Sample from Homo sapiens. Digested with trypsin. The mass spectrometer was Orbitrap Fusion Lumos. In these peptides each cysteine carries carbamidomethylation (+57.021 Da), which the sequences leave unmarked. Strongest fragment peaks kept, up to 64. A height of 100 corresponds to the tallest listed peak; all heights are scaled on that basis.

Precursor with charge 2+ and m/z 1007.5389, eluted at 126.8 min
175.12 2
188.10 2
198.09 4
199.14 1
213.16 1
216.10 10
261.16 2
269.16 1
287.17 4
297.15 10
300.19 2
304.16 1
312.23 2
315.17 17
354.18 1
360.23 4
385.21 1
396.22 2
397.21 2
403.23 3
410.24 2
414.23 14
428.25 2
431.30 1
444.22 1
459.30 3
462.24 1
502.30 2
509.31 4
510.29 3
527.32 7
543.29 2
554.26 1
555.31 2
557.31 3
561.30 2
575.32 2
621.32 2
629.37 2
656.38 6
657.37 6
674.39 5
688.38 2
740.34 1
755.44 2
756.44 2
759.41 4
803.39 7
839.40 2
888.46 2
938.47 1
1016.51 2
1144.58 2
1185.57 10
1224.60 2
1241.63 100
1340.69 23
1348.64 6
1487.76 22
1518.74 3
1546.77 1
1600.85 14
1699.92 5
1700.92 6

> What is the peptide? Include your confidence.
NTVVLFVPQQEAWVVER
P(correct): 0.99
Also possible: none

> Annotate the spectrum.
175.12	y1
304.16	y2
403.23	y3
502.30	y4
688.38	y5
759.41	y6
888.46	y7
1016.51	y8
1144.58	y9
1241.63	y10
621.32	y10++
1340.69	y11
1487.76	y12
1600.85	y13
1699.92	y14
216.10	b2
315.17	b3
414.23	b4
527.32	b5
674.39	b6
1224.60	y10-NH3
198.09	b2-H2O
297.15	b3-H2O
396.22	b4-H2O
397.21	b4-NH3
509.31	b5-H2O
510.29	b5-NH3
656.38	b6-H2O
755.44	b7-H2O
188.10	a2
287.17	a3
199.14	internal VV
213.16	internal VL
261.16	internal LF
300.19	internal TVV
312.23	internal VVL
354.18	internal PQQ
360.23	internal VLF
459.30	internal VVLF
554.26	internal PQQEA
740.34	internal PQQEAW
1700.92	y14 isotope

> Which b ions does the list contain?
b2, b3, b4, b5 and b6.

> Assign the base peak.
The peak at m/z 1241.63 belongs to y10, i.e. the last 10 residues (PQQEAWVVER), charge 1+.